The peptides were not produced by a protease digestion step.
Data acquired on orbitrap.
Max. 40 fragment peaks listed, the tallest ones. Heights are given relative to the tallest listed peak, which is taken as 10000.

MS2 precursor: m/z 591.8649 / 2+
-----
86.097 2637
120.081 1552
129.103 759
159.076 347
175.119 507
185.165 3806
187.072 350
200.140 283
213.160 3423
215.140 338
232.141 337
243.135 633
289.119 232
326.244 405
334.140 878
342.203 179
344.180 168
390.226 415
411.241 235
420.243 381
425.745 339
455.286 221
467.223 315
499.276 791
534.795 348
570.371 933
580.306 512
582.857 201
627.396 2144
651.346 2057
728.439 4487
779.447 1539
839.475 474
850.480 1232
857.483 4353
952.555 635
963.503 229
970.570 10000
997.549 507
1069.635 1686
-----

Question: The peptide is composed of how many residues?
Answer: 11 amino acid residues.

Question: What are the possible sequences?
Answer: IVIETGPLKGR
Assignment confidence: 99%

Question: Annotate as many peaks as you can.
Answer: Imm-L/I 86.10, int. TG 159.08, y1 175.12, a2 185.17, b2 213.16, int. IE-CO 215.14, y2 232.14, int. IE 243.14, b3 326.24, int. VIE 342.20, int. IET 344.18, y8-H2O(2+) 420.24, b4 455.29, y5 570.37, prec-H2O(2+) 582.86, y6 627.40, y7 728.44, y8-H2O 839.48, y8 857.48, y9-H2O 952.56, y9 970.57, y10 1069.64
Likely interfering peptide: DAFAKAIYER, 2+, precursor 592.31. Ions: b2 187.07, b3 334.14, y3 467.22, y4 580.31, y5 651.35, y7 850.48, y8 997.55